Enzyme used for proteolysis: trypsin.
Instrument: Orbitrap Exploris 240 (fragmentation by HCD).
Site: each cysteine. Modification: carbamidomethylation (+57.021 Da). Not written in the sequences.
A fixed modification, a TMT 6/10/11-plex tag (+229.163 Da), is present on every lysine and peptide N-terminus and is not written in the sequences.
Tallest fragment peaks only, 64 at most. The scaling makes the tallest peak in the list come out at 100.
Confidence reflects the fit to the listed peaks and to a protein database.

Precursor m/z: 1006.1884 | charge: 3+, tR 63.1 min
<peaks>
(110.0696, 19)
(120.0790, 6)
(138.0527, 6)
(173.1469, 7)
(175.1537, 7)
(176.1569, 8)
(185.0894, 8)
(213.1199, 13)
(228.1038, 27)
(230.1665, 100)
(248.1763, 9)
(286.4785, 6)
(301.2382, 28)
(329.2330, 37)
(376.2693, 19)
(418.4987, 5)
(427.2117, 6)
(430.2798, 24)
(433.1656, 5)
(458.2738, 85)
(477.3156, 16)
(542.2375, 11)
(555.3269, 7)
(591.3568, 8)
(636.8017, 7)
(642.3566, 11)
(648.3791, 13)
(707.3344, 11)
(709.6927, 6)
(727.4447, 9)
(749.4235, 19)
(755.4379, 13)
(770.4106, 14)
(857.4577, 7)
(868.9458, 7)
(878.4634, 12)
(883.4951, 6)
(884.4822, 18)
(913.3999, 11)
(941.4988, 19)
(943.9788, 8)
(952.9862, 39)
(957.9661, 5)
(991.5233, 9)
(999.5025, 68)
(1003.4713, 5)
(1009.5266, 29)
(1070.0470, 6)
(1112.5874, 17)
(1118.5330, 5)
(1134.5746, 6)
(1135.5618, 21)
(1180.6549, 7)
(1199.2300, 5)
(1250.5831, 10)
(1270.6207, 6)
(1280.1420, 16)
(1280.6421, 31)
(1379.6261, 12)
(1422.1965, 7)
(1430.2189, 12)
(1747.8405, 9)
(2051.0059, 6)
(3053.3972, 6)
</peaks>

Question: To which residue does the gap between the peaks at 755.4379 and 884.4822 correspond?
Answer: Taking the difference yields 129.0443, in agreement with glutamate (E), residue mass 129.0426.

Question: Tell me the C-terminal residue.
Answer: Lysine (K).

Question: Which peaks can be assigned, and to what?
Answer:
| m/z | ion |
|---|---|
| 185.0894 | internal PS |
| 230.1665 | cleaved tag |
| 301.2382 | a1 |
| 329.2330 | b1 |
| 376.2693 | y1 |
| 427.2117 | internal EPSL |
| 430.2798 | a2 |
| 458.2738 | b2 |
| 477.3156 | y2 |
| 542.2375 | internal PSLED |
| 555.3269 | b3 |
| 591.3568 | y3 |
| 642.3566 | b4 |
| 648.3791 | y4 |
| 727.4447 | a5 |
| 749.4235 | y5 |
| 755.4379 | b5 |
| 770.4106 | internal PAKEN[Deamidated] |
| 868.9458 | y11²⁺ |
| 878.4634 | y6 |
| 884.4822 | b6 |
| 941.4988 | b13²⁺ |
| 943.9788 | y13-H2O²⁺ |
| 952.9862 | y13²⁺ |
| 999.5025 | b7 |
| 1009.5266 | y14²⁺ |
| 1070.0470 | b15²⁺ |
| 1112.5874 | b8 |
| 1118.5330 | y8-NH3 |
| 1134.5746 | b16²⁺ |
| 1135.5618 | y8 |
| 1250.5831 | y9 |
| 1270.6207 | b19²⁺ |
| 1280.1420 | y19²⁺ |
| 1280.6421 | y19²⁺+i |
| 1379.6261 | y10 |

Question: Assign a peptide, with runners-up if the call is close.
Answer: VEPSLEDLPAKEN[Deamidated]QEETGNTK (high)

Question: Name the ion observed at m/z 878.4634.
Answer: mz=878.4634; ion=y6; description=the last 6 residues (ETGNTK), charge 1+